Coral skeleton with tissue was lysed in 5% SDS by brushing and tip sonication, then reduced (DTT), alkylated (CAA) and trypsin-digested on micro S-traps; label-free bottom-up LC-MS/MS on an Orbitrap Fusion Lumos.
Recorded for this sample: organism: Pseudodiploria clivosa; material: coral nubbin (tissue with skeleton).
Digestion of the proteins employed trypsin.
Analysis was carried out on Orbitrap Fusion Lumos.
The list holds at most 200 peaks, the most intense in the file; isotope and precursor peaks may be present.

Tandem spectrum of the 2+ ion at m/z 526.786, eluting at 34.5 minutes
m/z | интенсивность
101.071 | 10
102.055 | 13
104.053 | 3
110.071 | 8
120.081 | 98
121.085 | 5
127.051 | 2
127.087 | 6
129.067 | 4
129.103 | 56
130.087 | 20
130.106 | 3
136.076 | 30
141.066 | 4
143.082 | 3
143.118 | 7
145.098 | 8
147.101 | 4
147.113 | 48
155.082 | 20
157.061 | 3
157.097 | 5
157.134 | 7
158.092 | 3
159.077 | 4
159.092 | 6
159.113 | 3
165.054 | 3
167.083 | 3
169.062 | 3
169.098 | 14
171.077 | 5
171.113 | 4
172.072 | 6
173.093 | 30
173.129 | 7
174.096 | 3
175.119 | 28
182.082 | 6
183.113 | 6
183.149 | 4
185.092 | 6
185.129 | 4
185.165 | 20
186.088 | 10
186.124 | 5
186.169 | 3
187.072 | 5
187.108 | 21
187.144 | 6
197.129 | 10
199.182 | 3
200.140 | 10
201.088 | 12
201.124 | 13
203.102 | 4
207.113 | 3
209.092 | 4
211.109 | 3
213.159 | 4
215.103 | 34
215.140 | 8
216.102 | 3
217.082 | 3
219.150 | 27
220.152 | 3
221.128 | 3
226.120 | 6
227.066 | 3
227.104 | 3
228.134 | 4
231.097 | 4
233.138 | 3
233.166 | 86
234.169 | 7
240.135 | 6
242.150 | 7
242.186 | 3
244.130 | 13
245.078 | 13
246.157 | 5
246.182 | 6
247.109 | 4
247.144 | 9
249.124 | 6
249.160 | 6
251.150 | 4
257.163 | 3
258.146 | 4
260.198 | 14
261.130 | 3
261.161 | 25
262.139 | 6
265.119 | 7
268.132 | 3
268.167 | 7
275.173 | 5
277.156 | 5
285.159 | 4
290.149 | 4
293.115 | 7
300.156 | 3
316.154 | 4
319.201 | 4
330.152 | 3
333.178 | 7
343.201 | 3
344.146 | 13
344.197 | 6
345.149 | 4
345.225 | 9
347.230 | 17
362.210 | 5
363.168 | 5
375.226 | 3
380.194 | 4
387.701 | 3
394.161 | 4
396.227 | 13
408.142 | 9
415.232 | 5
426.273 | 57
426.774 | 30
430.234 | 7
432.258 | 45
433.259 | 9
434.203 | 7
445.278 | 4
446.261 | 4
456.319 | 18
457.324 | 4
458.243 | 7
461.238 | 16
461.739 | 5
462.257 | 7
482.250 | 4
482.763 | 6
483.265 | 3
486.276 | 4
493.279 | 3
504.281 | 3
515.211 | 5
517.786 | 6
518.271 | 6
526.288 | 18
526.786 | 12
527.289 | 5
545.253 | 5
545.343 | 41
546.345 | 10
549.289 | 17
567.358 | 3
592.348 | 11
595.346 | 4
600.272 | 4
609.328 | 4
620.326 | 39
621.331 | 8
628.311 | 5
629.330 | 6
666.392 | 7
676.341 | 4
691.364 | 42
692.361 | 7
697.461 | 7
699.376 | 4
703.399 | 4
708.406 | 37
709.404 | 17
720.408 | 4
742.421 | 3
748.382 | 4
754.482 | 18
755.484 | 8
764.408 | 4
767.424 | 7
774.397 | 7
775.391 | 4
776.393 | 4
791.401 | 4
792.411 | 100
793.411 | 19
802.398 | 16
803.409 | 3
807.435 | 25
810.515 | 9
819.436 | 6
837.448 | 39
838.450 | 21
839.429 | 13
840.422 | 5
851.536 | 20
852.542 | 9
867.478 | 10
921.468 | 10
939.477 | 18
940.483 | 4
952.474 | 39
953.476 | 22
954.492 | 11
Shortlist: {"LFTAASDSLK": "confident, 99%"}
Modifications: none
Theoretical neutral mass: 1051.5550 Da
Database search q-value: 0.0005
Order not shown by the fragments: none
Peak assignments: 792.411 -> y8, 120.081 -> imm(F), 233.166 -> a2, 129.103 -> y1-H2O, 147.113 -> y1, 691.364 -> y7, 620.326 -> y6, 261.161 -> b2, 130.087 -> y1-NH3, 793.411 -> y8 isotope, 939.477 -> y9, 549.289 -> y5, 347.230 -> y3, 461.238 -> y9-H2O++, 260.198 -> y2, 244.130 -> int(TAA), 526.786 -> parent++, 921.468 -> y9-H2O, 621.331 -> y6 isotope, 692.361 -> y7 isotope, 234.169 -> a2 isotope, 462.257 -> y4, 774.397 -> y8-H2O, 344.197 -> b3-H2O, 226.120 -> int(TAA-H2O), 517.786 -> parent-H2O++, 518.271 -> parent-NH3++, 461.739 -> y9-H2O++ isotope, 362.210 -> b3, 527.289 -> parent++ isotope, 415.232 -> b4-H2O, 121.085 -> imm(F) isotope, 775.391 -> y8-NH3, 486.276 -> b5-H2O, 940.483 -> y9 isotope, 776.393 -> y8-NH3 isotope, 387.701 -> y8-H2O++, 504.281 -> b5, 130.106 -> y1-H2O isotope, 242.186 -> y2-H2O